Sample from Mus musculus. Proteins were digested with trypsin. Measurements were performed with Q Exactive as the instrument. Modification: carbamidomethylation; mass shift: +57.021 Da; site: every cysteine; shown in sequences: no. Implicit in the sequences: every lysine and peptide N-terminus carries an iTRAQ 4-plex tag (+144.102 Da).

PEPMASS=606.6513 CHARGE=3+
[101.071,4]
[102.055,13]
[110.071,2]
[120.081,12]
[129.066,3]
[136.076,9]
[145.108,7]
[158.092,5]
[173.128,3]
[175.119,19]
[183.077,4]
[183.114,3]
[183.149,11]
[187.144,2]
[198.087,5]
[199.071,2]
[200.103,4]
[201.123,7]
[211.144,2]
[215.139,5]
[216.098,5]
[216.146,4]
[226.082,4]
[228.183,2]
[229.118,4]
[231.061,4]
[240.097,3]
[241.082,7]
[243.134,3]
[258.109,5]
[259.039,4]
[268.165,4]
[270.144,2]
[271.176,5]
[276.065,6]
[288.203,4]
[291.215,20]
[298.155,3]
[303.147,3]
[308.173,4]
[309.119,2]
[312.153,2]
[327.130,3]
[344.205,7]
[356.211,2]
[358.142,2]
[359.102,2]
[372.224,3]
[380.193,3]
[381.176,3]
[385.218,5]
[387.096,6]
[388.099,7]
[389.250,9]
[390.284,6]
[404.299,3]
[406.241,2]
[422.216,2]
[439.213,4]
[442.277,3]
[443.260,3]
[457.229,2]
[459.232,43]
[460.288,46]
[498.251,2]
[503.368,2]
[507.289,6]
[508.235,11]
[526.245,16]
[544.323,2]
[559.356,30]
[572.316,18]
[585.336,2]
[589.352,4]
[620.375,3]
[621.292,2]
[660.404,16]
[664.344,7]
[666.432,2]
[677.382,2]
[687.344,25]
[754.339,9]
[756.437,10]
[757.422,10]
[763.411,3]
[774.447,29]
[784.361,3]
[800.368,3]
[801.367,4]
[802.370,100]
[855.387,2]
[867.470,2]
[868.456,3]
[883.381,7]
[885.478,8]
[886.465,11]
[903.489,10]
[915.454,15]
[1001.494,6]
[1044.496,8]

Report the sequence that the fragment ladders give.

Converting the precursor at m/z 606.6513 (3+) to neutral mass gives 1816.932 Da.

The y-ion series, read from the C-terminus, with a start of 19.018 (water plus a proton):
y1 175.119: +156.101 = R
y2 288.203: +113.084 = L/I
y3 389.250: +101.047 = T
y4 460.288: +71.038 = A
y5 559.356: +99.068 = V
y6 660.404: +101.048 = T
y7 774.447: +114.043 = N
y8 903.489: +129.042 = E
What is left from the last y ion to MH+: 914.45 = residues left unassigned

Start at 1.007 (a proton) and follow the b series from the N-terminus:
b1 216.146: +215.139 = A with the terminal +144.10
b2 344.205: +128.059 = Q
b3 459.232: +115.027 = D
b4 572.316: +113.084 = L/I
b5 687.344: +115.028 = D
b6 802.370: +115.026 = D
b7 915.454: +113.084 = L/I
b8 1044.496: +129.042 = E

The assignment is AQDLDDLENTVATLR, and calculation gives its mass as 1816.929 Da. Caveat: nothing in these steps tells L from I.

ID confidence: very strong
Fragment annotation: 175.119 (y1+ +R), 288.203 (y2+ +L), 389.250 (y3+ +T), 460.288 (y4+ +A), 559.356 (y5+ +V), 660.404 (y6+ +T), 774.447 (y7+ +N), 903.489 (y8+ +E), 216.146 (b1+ +A), 344.205 (b2+ +Q), 459.232 (b3+ +D), 572.316 (b4+ +L), 687.344 (b5+ +D), 802.370 (b6+ +D), 915.454 (b7+ +L), 1044.496 (b8+ +E), 158.092 (y1-NH3+), 271.176 (y2-NH3+), 372.224 (y3-NH3+), 442.277 (y4-H2O+), 443.260 (y4-NH3+), 756.437 (y7-H2O+), 757.422 (y7-NH3+), 885.478 (y8-H2O+), 886.465 (y8-NH3+), 784.361 (b6-H2O+), 544.323 (a4+), 173.128 (TV-CO internal), 183.114 (TV-H2O internal), 187.144 (TL-CO internal), 198.087 (NT-H2O internal), 201.123 (TV internal), 215.139 (TL internal), 216.098 (NT internal), 229.118 (DL internal), 231.061 (DD internal), 243.134 (LE internal), 457.229 (LDDL internal), 101.071 (imm(Q)), 102.055 (imm(E)), 145.108 (intact tag)